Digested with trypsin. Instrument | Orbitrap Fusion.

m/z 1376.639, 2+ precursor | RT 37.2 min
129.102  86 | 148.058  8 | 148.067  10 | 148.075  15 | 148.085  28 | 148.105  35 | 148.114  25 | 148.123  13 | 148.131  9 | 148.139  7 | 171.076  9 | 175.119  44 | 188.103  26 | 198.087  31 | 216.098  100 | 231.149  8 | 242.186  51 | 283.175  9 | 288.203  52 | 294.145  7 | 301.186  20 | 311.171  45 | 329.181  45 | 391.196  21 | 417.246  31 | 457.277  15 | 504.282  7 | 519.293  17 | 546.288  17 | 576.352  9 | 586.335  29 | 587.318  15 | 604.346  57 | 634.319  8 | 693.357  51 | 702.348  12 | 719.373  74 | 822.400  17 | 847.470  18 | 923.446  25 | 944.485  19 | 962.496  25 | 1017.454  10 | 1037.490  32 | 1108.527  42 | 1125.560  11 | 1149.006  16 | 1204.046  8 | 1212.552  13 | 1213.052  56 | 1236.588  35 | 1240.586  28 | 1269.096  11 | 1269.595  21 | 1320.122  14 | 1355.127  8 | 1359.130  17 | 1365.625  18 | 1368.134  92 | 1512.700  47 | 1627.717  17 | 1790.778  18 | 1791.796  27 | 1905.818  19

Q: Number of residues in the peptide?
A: 22 amino acid residues.

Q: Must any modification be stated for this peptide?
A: No, none.

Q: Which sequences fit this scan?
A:
  NTLKFDKDYDFEQANTEFEELR, probability 99%

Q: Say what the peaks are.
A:
- 175.119: y1
- 188.103: a2
- 198.087: b2-H2O
- 216.098: b2
- 242.186: int(LK)
- 288.203: y2
- 301.186: a3
- 311.171: b3-H2O
- 329.181: b3
- 391.196: int(KFD)
- 417.246: y3
- 457.277: b4
- 504.282: int(LKFD)
- 519.293: int(KFDK)
- 546.288: y4
- 576.352: a5
- 586.335: b5-H2O
- 587.318: b5-NH3
- 604.346: b5
- 693.357: y5
- 702.348: b6-NH3
- 719.373: b6
- 822.400: y6
- 847.470: b7
- 923.446: y7
- 944.485: b8-H2O
- 962.496: b8
- 1017.454: y16²⁺
- 1037.490: y8
- 1108.527: y9
- 1125.560: b9
- 1204.046: y19-NH3²⁺
- 1212.552: y19²⁺
- 1236.588: y10
- 1240.586: b10
- 1269.096: y20²⁺
- 1269.595: y20²⁺ 13C
- 1365.625: y11
- 1368.134: prec-NH3²⁺
- 1512.700: y12
- 1627.717: y13
- 1790.778: y14
- 1791.796: y14 13C
- 1905.818: y15

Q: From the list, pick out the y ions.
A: y1, y2, y3, y4, y5, y6, y7, y8, y9, y10, y11, y12, y13, y14, y15, y16, y19 and y20.